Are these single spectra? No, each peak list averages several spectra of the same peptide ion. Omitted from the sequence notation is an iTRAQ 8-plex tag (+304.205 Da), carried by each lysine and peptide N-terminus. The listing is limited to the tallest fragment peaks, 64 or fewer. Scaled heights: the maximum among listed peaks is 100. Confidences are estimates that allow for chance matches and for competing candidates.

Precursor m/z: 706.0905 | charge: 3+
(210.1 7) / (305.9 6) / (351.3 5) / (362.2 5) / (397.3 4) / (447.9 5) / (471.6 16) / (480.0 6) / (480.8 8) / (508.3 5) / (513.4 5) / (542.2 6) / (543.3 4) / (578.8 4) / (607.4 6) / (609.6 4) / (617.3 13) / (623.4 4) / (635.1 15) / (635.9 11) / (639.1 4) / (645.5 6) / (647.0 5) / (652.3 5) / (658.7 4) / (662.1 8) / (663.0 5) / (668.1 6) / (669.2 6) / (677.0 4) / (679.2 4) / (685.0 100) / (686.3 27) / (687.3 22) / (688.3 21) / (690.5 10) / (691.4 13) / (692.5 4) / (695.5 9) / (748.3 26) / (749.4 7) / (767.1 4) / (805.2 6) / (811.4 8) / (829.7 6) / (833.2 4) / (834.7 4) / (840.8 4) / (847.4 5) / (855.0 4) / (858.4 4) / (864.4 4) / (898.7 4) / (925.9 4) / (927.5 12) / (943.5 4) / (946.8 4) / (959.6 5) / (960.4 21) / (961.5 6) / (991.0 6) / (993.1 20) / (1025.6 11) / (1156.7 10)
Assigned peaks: 617.3 (a4); 645.5 (b4); 685.0 (b11++); 691.4 (y6); 692.5 (y6 M+1); 748.3 (y7); 749.4 (y7 M+1); 847.4 (y8); 855.0 (b15++); 927.5 (b16-H2O++); 960.4 (y9 or b7); 993.1 (b17++); 1156.7 (y11 or b9)
Ranked matches:
  ALGVDTVPVLVGPVSYLL	fairly confident, 85%
PTMs: only the fixed ones; Molecular formula: C93[13C]7H166N21[15N]O27; Monoisotopic mass: 2115.2498 Da; Intensity explained: 41%; Bond coverage: 6 of 17; Protein match: 5-methyltetrahydropteroyltriglutamate--homocysteine methyltransferase 1 (MS1, O50008); Position in protein: 146-163

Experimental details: The sample material stems from Arabidopsis thaliana. Peptides were fragmented with CID. Fragment m/z values are accurate only to about 0.5.